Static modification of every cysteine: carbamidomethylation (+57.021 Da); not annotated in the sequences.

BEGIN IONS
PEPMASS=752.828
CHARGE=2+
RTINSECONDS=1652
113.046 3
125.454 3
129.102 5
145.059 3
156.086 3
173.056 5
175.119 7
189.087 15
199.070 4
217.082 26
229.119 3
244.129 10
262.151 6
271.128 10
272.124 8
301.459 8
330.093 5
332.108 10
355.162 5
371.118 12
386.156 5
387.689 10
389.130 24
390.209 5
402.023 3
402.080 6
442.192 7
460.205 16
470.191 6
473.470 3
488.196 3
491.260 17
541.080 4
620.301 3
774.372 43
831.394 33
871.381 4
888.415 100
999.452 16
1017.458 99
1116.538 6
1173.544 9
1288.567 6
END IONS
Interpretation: SEDGVEGGPGETQSR
Confidence in the match: 99%
Other contenders: none close
Share of listed intensity explained: 86% | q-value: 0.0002 | Observed mass: 1503.641 Da
Labelled peaks: 175.119 [y1], 262.151 [y2], 390.209 [y3], 491.260 [y4], 620.301 [y5], 774.372 [y7], 387.689 [y7²⁺], 831.394 [y8], 888.415 [y9], 1017.458 [y10], 1116.538 [y11], 1173.544 [y12], 1288.567 [y13], 217.082 [b2], 332.108 [b3], 389.130 [b4], 488.196 [b5], 871.381 [y9-NH3], 999.452 [y10-H2O], 199.070 [b2-H2O], 371.118 [b4-H2O], 470.191 [b5-H2O], 189.087 [a2], 460.205 [a5], 145.059 [internal DG-CO], 173.056 [internal DG], 229.119 [internal VE], 272.124 [internal DGV]

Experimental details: Origin (species): Sus scrofa domesticus. Protein digestion was performed with trypsin. MS/MS on Q Exactive HF, fragmentation by HCD.